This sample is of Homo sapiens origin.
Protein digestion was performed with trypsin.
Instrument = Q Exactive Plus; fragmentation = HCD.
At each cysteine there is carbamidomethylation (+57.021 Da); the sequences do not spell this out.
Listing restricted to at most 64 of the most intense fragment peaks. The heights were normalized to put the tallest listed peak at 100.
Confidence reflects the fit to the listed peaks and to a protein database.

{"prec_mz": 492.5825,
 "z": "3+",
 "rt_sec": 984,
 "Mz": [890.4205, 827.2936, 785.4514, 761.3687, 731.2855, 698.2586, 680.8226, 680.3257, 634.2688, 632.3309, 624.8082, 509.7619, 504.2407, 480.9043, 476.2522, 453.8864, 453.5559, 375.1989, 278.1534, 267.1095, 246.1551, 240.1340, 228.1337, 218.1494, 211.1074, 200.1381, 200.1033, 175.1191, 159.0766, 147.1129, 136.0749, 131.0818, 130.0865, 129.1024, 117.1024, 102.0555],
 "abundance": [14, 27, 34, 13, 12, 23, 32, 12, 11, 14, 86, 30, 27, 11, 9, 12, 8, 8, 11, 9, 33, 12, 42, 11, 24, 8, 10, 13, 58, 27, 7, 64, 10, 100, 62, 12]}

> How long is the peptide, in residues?
Number of residues: 12.

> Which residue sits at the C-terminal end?
R = arginine.

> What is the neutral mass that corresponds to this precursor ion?
1474.726 Da, i.e. (m/z − 1.00728) × 3.

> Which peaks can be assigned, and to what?
175.1191	y1 +R
246.1551	y2 +A
375.1989	y3 +E
504.2407	y4 +E
632.3309	y5 +K
761.3687	y6 +E
890.4205	y7 +E
509.7619	y8²⁺ +K
624.8082	y10²⁺ +TE
228.1337	b2 +VQ
680.3257	y11-NH3²⁺
211.1074	b2-NH3
200.1381	a2
102.0555	E immonium

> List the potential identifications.
VQTEKEEKEEAR 0.99

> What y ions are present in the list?
y1, y2, y3, y4, y5, y6, y7, y8 and y10.

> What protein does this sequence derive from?
Pre-mRNA-processing factor 40 homolog A (PRPF40A, O75400), residues 446 to 457.

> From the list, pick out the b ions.
b2.